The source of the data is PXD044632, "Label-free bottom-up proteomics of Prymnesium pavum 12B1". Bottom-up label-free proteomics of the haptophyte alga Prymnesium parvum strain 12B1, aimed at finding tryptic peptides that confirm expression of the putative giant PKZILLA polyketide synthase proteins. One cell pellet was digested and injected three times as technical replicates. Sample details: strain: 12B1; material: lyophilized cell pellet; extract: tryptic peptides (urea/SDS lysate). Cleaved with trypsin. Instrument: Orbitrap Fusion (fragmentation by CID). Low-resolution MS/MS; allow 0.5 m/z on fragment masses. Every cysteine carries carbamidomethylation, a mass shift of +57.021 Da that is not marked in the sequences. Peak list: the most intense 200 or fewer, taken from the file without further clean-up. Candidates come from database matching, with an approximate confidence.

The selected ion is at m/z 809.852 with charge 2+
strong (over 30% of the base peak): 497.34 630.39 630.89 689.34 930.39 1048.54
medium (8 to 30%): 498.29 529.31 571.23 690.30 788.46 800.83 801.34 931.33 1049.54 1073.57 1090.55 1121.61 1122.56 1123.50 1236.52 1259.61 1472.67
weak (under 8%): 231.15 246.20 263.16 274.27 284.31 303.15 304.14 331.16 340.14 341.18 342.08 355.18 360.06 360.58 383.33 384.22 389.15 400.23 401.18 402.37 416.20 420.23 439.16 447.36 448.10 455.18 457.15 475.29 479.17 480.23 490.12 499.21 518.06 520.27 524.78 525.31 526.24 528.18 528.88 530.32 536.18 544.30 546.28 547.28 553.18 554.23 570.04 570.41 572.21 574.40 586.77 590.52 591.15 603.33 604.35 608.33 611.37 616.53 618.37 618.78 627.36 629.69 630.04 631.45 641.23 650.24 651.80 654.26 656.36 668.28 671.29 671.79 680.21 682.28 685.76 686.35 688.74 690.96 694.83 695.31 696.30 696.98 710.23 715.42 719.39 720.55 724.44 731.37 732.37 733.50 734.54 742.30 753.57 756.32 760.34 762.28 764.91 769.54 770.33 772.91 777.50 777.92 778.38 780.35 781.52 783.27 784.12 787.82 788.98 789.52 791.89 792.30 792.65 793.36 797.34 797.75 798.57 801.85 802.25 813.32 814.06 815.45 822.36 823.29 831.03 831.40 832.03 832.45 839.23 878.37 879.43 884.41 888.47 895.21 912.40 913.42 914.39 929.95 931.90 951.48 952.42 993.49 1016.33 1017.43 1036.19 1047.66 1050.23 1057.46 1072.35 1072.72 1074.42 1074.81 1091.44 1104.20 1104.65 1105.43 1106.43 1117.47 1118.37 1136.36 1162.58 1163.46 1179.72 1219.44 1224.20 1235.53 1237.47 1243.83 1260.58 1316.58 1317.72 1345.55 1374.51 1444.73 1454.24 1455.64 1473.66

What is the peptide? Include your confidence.
DDEPNPYVCPEGVK (99%)

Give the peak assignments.
689.34 y6, 630.39 y11++, 1048.54 y9, 930.39 b8, 1049.54 y9 13C, 529.31 y5, 690.30 y6 13C, 931.33 b8 13C, 788.46 y7, 571.23 b5, 800.83 precursor-H2O++, 1090.55 b9, 1259.61 y11, 1472.67 b13, 1260.58 y11 13C, 1091.44 b9 13C, 912.40 b8-H2O, 668.28 b6, 360.06 b3, 1473.66 b13 13C, 524.78 y9++, 303.15 y3, 694.83 y12++, 831.40 b7, 1072.35 b9-H2O, 951.48 y8, 530.32 y5 13C, 1316.58 b11, 572.21 b5 13C, 1162.58 y10, 342.08 b3-H2O, 553.18 b5-H2O, 1163.46 y10 13C, 1317.72 b11 13C, 952.42 y8 13C

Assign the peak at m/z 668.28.
That's b6 at m/z 668.28, in other words the first 6 residues (DDEPNP), charge 1+.

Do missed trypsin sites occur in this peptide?
No.